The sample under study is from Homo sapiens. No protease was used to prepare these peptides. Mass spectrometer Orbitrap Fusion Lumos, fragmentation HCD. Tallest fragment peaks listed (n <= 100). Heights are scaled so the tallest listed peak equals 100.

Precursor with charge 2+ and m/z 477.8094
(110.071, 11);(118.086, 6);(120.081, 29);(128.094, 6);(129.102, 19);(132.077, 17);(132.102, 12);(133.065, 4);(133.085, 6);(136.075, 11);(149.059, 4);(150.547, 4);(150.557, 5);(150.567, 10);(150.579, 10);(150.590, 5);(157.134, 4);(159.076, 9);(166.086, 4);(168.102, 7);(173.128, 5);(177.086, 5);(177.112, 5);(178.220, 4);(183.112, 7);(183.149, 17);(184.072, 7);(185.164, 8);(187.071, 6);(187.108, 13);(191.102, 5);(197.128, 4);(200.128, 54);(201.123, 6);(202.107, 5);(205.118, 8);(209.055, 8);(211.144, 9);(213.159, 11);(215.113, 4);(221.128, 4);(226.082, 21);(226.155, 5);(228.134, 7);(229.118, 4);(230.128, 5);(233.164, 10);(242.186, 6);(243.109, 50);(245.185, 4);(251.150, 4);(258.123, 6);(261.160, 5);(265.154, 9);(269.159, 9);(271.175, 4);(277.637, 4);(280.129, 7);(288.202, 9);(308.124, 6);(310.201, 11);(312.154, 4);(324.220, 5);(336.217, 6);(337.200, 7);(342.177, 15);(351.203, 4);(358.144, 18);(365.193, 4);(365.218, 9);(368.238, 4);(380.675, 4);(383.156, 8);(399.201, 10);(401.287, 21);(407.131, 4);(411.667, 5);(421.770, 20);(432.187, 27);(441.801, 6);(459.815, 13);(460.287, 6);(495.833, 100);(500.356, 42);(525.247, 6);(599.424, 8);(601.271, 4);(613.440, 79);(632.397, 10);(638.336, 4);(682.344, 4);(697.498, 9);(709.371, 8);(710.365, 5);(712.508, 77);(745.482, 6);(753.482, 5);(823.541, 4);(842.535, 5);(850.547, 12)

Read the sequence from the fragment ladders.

A precursor at m/z 477.8094 with charge 2+ means a neutral mass of 953.604 Da.

y series read C-terminus first; origin at water plus a proton (19.018):
y1 132.102: +113.084 = L/I
y2 288.202: +156.100 = R
y3 401.287: +113.085 = L/I
y4 500.356: +99.069 = V
y5 613.440: +113.084 = L/I
y6 712.508: +99.068 = V
From the last y ion to the whole peptide (MH+): 242.10 = a gap, perhaps N + Q

b series, N-terminal end first, starting from the mass of a proton (1.007):
b2 243.109: +242.102 = a gap, perhaps N + Q
b3 342.177: +99.068 = V

That gives [gap 242.102]VLVLRL; these steps do not settle the rest. L stands for leucine or isoleucine, which have the same mass.

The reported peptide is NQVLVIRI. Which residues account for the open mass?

Gap 242.102 -> NQ (242.102)
Peptide mass: 953.602 Da (calculated).

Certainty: 0.99
Fragment assignments: y1 = 132.10, a2 = 215.11, b2-NH3 = 226.08, b2 = 243.11, y2-NH3 = 271.18, y2 = 288.20, b3 = 342.18, y3 = 401.29, y4 = 500.36, y5 = 613.44, y6 = 712.51, y7-NH3 = 823.54